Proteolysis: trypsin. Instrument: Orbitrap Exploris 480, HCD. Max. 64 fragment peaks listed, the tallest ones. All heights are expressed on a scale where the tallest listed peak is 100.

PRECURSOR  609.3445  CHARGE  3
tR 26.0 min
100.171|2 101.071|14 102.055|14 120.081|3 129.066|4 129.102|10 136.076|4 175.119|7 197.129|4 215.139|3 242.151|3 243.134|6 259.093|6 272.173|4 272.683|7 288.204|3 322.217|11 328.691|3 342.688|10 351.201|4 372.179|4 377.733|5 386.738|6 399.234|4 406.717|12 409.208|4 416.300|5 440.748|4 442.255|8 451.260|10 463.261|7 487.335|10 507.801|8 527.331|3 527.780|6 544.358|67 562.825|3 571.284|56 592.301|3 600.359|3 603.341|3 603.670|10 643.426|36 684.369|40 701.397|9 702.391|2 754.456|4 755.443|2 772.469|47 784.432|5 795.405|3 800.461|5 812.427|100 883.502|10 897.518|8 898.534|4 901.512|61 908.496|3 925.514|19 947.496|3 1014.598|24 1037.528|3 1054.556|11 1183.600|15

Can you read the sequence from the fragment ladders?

Since the precursor at m/z 609.3445 has charge 3+, its neutral mass is 1825.012 Da.

y-ion ladder, read starting at the C-terminus, from H2O plus a proton (19.018):
y1 175.119: +156.101 = R
y2 288.204: +113.085 = L/I
y3 416.300: +128.096 = K
y4 487.335: +71.035 = A
y5 544.358: +57.023 = G
y6 643.426: +99.068 = V
y7 772.469: +129.043 = E
y8 901.512: +129.043 = E
y9 1014.598: +113.086 = L/I
End of the y ladder to MH+: 811.42 = an unresolved gap

In the b series, reading runs from the N-terminus and begins at a proton (1.007):
b(n) 399.234: +398.227 = an unresolved gap
b(n) 571.284: +172.050 = a gap that fits D + G (order open)
b(n) 684.369: +113.085 = L/I
b(n) 812.427: +128.058 = Q
b(n) 925.514: +113.087 = L/I
b(n) 1054.556: +129.042 = E
b(n) 1183.600: +129.044 = E

These singly charged ions give only part of the sequence: [398.227][172.050]LQLEEVGAKLR. Any L could be I.

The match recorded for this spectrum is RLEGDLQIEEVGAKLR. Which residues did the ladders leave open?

398.227 Da is RLE, whose residues add up to 398.228.
172.050 Da is GD, whose residues add up to 172.048.
Calculated mass 1825.006 Da; observed 1825.012 Da.

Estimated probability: 0.99
Assigned peaks: 812.427 -> b7 | 544.358 -> y5 | 901.512 -> y8 | 571.284 -> b5 | 772.469 -> y7 | 684.369 -> b6 | 643.426 -> y6 | 1014.598 -> y9 | 925.514 -> b8 | 1183.600 -> b10 | 102.055 -> Imm-E | 101.071 -> Imm-Q | 406.717 -> b7++ | 1054.556 -> b9 | 322.217 -> y6++ | 883.502 -> y8-H2O | 451.260 -> y8++ | 603.670 -> prec-NH3+++ | 342.688 -> b6++ | 487.335 -> y4 | 507.801 -> y9++ | 442.255 -> y8-H2O++ | 897.518 -> a8 | 175.119 -> y1 | 272.683 -> y5++ | 463.261 -> b8++ | 386.738 -> y7++ | 527.780 -> b9++ | 259.093 -> internal EE | 243.134 -> internal LE | 784.432 -> a7 | 377.733 -> y7-H2O++ | 416.300 -> y3 | 372.179 -> internal IEE | 754.456 -> y7-H2O | 399.234 -> b3 | 129.066 -> internal GA | 592.301 -> b10++ | 603.341 -> prec-H2O+++ | 527.331 -> y5-NH3 | 242.151 -> internal LQ | 215.139 -> internal LE-CO | 288.204 -> y2 | 1037.528 -> b9-NH3 | 562.825 -> y10-H2O++ | 795.405 -> b7-NH3 | 755.443 -> y7-NH3